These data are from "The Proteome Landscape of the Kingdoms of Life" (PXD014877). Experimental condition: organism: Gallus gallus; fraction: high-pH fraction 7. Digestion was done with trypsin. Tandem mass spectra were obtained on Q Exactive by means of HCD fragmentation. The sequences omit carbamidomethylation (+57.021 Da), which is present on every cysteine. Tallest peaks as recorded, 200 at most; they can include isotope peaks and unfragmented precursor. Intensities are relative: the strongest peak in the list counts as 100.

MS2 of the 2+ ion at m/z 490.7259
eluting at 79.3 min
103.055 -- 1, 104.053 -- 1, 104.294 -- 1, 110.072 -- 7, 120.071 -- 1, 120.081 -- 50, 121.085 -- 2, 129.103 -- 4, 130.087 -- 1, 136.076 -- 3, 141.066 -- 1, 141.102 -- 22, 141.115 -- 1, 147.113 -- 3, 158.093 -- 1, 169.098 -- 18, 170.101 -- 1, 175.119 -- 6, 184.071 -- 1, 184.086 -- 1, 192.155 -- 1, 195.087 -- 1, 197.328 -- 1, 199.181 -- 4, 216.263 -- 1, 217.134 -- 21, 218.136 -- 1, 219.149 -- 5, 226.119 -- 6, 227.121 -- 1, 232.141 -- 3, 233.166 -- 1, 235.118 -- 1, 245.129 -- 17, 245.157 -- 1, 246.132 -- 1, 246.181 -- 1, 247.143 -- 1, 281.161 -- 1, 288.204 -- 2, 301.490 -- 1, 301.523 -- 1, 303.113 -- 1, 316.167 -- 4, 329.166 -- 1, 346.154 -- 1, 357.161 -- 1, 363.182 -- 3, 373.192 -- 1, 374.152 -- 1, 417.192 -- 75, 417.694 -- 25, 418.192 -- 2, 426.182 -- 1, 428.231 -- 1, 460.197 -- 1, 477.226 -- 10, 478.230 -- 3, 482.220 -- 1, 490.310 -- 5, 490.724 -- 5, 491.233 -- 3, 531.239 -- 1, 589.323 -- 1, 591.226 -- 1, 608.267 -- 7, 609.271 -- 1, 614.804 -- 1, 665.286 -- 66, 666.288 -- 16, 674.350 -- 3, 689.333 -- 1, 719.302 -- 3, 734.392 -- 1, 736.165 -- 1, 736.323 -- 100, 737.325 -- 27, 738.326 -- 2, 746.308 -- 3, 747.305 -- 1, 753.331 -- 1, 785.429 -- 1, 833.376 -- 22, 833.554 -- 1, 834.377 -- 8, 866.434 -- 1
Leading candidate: FPAGMNMGR
How sure: 99%
Elemental formula: C41H65N13O11S2
Theoretical neutral mass: 979.4368 Da
Intensity explained: 88%
Bonds covered: 8 of 8
Protein: Heterogeneous nuclear ribonucleoprotein M (HNRNPM, A0A8V1AIA0)
Residues: 397-405
Residues whose order the peaks leave open: none
Matched peaks:
- imm(M), 104.05
- imm(F), 120.08
- imm(F)+i, 121.09
- PA-CO internal, 141.10
- y1-NH3, 158.09
- PA internal, 169.10
- PA internal+i, 170.10
- y1, 175.12
- a2, 217.13
- a2+i, 218.14
- PAG internal, 226.12
- PAG internal+i, 227.12
- y2, 232.14
- b2, 245.13
- b2+i, 246.13
- GMN internal, 303.11
- b3, 316.17
- y3-NH3, 346.15
- PAGM internal, 357.16
- y3, 363.18
- b4, 373.19
- AGMN internal, 374.15
- y8^2, 417.19
- y8^2+i, 417.69
- y8^2+2i, 418.19
- y4-NH3, 460.20
- y4, 477.23
- y4+i, 478.23
- precursor^2, 490.72
- y5, 608.27
- y5+i, 609.27
- y6, 665.29
- y6+i, 666.29
- y7-NH3, 719.30
- y7, 736.32
- y7+i, 737.33
- y7+2i, 738.33
- y8, 833.38
- y8+i, 834.38